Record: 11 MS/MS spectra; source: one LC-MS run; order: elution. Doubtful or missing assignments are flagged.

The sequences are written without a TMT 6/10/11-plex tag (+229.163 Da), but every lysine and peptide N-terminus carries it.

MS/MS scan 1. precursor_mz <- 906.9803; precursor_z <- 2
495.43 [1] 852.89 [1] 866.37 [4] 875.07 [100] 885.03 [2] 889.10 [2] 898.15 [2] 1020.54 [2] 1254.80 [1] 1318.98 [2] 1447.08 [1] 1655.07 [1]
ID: HQGQNLLTM(+15.99)TTAPR
Reliability: 0.60
Not ruled out: n/a
Marked peaks:
ion	m/z
b2	495.43

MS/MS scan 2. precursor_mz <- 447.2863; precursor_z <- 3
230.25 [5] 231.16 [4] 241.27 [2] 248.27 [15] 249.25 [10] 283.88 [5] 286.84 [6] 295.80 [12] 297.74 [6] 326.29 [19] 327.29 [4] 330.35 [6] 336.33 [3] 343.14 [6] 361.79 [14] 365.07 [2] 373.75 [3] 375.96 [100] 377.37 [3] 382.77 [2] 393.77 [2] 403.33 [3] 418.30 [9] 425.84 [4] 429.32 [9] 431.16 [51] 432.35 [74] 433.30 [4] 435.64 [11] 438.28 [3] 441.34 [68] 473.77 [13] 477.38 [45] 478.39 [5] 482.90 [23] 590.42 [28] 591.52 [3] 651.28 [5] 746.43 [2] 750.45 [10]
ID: HNLGVLTK
Reliability: 0.98
Not ruled out: n/a
Bonds covered: 6 of 7
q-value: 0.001
Protein match: H-2 class II histocompatibility antigen, A-B alpha chain (H2-Aa, P14434)
Marked peaks:
ion	m/z
b5(2+)	375.96
b6(2+)	432.35
precursor-18(3+)	441.34
y2	477.38
y3	590.42
b7(2+)	482.90
b4(2+)	326.29
b7-18(2+)	473.77
y3(2+)	295.80
b5	750.45
b3(2+)	297.74
b4	651.28
y3 isotope	591.52
y5(2+)	373.75
b2(2+)	241.27
y5	746.43

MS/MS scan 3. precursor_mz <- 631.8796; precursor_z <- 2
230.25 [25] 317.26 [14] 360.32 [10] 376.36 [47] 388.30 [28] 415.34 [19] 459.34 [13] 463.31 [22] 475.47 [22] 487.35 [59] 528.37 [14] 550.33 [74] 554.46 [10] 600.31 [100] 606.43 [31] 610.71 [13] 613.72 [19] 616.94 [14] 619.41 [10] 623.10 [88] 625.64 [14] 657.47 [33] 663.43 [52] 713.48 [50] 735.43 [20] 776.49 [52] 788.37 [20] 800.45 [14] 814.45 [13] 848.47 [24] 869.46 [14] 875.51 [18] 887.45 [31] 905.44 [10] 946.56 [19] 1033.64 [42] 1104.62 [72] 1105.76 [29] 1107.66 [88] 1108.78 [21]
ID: GQLEMVK
Reliability: 0.99
Not ruled out: n/a
Bonds covered: 5 of 6
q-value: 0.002
Protein match: Glycerol-3-phosphate acyltransferase 1, mitochondrial (Gpam, Q61586)
Marked peaks:
ion	m/z
precursor-18(2+)	623.10
y1	376.36
b4	657.47
b6	887.45
y3	606.43
y5	848.47
y2	475.47
y4	735.43
b5	788.37
b2	415.34
b3	528.37
b6-18	869.46

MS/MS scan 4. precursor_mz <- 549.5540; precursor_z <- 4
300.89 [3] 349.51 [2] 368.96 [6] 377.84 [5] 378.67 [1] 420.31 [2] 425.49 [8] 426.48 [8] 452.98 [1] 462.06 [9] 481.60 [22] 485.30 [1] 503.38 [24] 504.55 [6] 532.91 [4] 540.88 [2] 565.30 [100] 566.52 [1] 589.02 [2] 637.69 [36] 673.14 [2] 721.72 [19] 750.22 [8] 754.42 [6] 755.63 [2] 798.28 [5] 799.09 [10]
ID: SSVPPGPAPPLQFHPQGPR
Reliability: 0.90
Not ruled out: n/a
Bonds covered: 6 of 18
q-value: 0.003
Protein match: Amine oxidase [copper-containing] 3 (Aoc3, O70423)
Marked peaks:
ion	m/z
y16(3+)	565.30
y11(2+)	637.69
b3	503.38
y13(3+)	481.60
y13(2+)	721.72
b8(2+)	462.06
y14(2+)	750.22
y11(3+)	425.49
b3 isotope	504.55
b6	754.42
y15(2+)	798.28
y15(3+)	532.91
y12(2+)	673.14

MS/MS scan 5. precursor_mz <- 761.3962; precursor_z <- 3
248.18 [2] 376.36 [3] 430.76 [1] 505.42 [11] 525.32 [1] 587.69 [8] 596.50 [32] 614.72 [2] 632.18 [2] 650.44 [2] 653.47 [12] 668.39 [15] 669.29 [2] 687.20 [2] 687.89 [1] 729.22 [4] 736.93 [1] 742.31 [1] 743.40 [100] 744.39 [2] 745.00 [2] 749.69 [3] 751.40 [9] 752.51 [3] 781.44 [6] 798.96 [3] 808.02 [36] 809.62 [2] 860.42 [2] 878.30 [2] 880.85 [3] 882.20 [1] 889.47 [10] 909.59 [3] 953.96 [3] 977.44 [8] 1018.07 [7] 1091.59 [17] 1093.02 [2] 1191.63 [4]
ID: MVDESSVNPGQQLYEK
Reliability: 0.99
Not ruled out: n/a
Bonds covered: 8 of 15
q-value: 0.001
Protein match: Hexokinase-4 (Gck, P52792)
Marked peaks:
ion	m/z
b13(2+)	808.02
y8(2+)	596.50
b8	1091.59
y3	668.39
y9(2+)	653.47
y2	505.42
b14(2+)	889.47
b12(2+)	751.40
b7	977.44
y4	781.44
y8	1191.63
y1	376.36
b15(2+)	953.96
y5	909.59
b13-18(2+)	798.96
b6	878.30
b6-18	860.42
y3 isotope	669.29

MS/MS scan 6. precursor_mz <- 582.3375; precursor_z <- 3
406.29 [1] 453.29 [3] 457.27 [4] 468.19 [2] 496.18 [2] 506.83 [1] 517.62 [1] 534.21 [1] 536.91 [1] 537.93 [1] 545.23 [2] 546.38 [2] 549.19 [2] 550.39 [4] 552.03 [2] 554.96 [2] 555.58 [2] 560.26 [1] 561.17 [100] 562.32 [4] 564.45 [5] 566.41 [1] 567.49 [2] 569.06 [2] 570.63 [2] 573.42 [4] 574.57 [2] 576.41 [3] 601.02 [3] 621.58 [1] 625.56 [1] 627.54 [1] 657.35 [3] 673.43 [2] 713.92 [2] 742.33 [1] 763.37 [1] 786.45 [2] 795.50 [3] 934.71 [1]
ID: ERPM(+15.99)SLLQLLGSR
Reliability: 0.90
Not ruled out: n/a
Bonds covered: 2 of 12
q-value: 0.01
Protein match: Solute carrier family 2, facilitated glucose transporter member 4 (Slc2a4, P14142)
Marked peaks:
ion	m/z
b8(2+)	601.02
precursor-18(3+)	576.41
b9(2+)	657.35

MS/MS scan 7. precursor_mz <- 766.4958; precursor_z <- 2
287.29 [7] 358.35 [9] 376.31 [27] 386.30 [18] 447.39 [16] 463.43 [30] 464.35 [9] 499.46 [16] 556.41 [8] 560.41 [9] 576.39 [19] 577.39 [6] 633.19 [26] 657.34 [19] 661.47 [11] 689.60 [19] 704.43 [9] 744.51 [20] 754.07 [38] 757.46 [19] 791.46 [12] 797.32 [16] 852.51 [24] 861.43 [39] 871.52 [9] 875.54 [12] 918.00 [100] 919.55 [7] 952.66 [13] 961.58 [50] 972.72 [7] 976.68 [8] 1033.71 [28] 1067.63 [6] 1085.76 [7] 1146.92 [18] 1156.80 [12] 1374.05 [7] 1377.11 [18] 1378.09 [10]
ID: GVLGTITTLAK
Reliability: 0.99
Not ruled out: n/a
Bonds covered: 9 of 10
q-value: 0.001
Protein match: Mitochondrial brown fat uncoupling protein 1 (Ucp1, P12242)
Marked peaks:
ion	m/z
y8	1033.71
y1	376.31
y5-18	744.51
b5	657.34
precursor-18(2+)	757.46
y9	1146.92
b2	386.30
y2	447.39
b3	499.46
y6	875.54
b10	1156.80
y4	661.47
y3	560.41
b7	871.52
a2 or y1-18	358.35
y7	976.68
b4	556.41
b1	287.29
b8	972.72
b9	1085.76
b9-18	1067.63

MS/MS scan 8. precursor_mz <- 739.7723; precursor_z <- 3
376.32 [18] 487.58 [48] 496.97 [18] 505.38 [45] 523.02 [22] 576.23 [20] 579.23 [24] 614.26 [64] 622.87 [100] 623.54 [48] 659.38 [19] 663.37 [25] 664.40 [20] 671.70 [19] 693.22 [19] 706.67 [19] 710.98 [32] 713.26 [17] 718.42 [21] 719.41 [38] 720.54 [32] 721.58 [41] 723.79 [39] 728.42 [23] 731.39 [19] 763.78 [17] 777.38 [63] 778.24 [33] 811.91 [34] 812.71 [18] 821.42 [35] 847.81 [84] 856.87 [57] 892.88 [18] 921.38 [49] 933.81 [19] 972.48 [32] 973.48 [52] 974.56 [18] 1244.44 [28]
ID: FADAIILAQAGDAELLK
Reliability: 0.35
Not ruled out: n/a
Marked peaks:
ion	m/z
y10(2+) or b10(2+)	622.87
b7	973.48
y16(2+) or b16(2+)	921.38
b8(2+)	523.02
y4	731.39
y1	376.32

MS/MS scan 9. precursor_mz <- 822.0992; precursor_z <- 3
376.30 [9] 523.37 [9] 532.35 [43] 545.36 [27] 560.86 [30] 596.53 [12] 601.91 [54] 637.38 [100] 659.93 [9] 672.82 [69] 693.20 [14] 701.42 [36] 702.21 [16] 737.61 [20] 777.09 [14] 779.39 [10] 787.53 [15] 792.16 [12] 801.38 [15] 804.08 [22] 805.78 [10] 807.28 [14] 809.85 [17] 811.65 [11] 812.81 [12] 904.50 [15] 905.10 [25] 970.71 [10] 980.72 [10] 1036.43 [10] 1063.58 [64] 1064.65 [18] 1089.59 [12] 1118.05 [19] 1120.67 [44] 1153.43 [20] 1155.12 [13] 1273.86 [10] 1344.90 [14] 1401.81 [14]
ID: NGESIMVELAAGPFENAEK
Reliability: 0.90
Not ruled out: n/a
Bonds covered: 7 of 18
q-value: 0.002
Protein match: Signal peptide peptidase-like 2A (Sppl2a, Q9JJF9)
Marked peaks:
ion	m/z
b10(2+)	637.38
b11(2+)	672.82
y7	1063.58
b9(2+)	601.91
y8	1120.67
y7(2+)	532.35
b12(2+)	701.42
y8(2+)	560.86
b8(2+)	545.36
y7 isotope	1064.65
b11	1344.90
b12	1401.81
y9(2+)	596.53
b8	1089.59
b17(2+)	980.72
b10	1273.86
y1	376.30

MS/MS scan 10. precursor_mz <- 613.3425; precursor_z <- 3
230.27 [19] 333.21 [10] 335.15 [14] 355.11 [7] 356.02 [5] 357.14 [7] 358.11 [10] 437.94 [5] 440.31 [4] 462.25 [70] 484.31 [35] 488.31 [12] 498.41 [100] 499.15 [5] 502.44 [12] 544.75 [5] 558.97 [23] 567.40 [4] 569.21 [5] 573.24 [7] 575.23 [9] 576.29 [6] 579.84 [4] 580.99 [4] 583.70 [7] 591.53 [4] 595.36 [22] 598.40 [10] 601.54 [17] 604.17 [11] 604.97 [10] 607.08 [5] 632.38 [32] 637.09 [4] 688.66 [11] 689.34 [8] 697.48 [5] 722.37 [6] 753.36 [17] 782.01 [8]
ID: QQQFLEIFLEGTR
Reliability: 0.90
Not ruled out: n/a
Bonds covered: 7 of 12
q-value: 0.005
Protein match: Glycerol-3-phosphate acyltransferase 1, mitochondrial (Gpam, Q61586)
Marked peaks:
ion	m/z
y4	462.25
b8(2+)	632.38
b7(2+)	558.97
b10(2+)	753.36
b6(2+)	502.44
y3	333.21
b1	358.11
y5	575.23
b11(2+)	782.01
y6	722.37

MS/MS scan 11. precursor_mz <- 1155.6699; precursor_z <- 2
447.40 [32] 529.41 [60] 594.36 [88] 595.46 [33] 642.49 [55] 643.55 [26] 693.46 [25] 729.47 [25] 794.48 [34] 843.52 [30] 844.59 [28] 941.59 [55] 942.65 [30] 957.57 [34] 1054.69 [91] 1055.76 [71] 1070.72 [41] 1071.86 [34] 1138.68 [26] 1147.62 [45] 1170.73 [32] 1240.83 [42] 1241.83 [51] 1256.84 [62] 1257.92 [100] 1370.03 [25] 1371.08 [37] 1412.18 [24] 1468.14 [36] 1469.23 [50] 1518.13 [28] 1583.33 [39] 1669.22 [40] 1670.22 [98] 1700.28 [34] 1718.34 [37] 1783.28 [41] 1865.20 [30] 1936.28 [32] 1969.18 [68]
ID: IWISNGGLADIFTVFAK
Reliability: 0.99
Not ruled out: n/a
Bonds covered: 12 of 16
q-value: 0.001
Protein match: Very long-chain specific acyl-CoA dehydrogenase, mitochondrial (Acadvl, P50544)
Marked peaks:
ion	m/z
y7	1054.69
y3	594.36
y7 isotope	1055.76
b10	1256.84
b2	529.41
b3	642.49
y6	941.59
y9	1240.83
b8	1070.72
y5	794.48
b7	957.57
b8 isotope	1071.86
y3 isotope	595.46
y2	447.40
y6 isotope	942.65
b5	843.52
b3 isotope	643.55
y4	693.46
b11	1370.03
b4	729.47

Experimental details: Species of origin: Mus musculus. The study asks what enzyme drives futile creatine cycling in thermogenic fat cells. A purified mitochondrial fraction with phosphocreatine hydrolase activity was analysed by quantitative proteomics, identifying TNAP, and adipose tissue from mice with adipocyte TNAP depletion was compared with controls. Samples were TMTpro-multiplexed, so each run holds several conditions. Adipose tissue lysed in SDS buffer, reduced, alkylated, methanol/chloroform precipitated, Lys-C/trypsin digested, C18 cleanup, TMTpro labelled and pooled, basic pH reversed-phase fractionation, LC-MS on Orbitrap Fusion Lumos. Proteolytic enzyme: trypsin. MS/MS on Orbitrap Fusion Lumos, fragmentation by CID. Expect fragment mass errors of up to 0.5 m/z.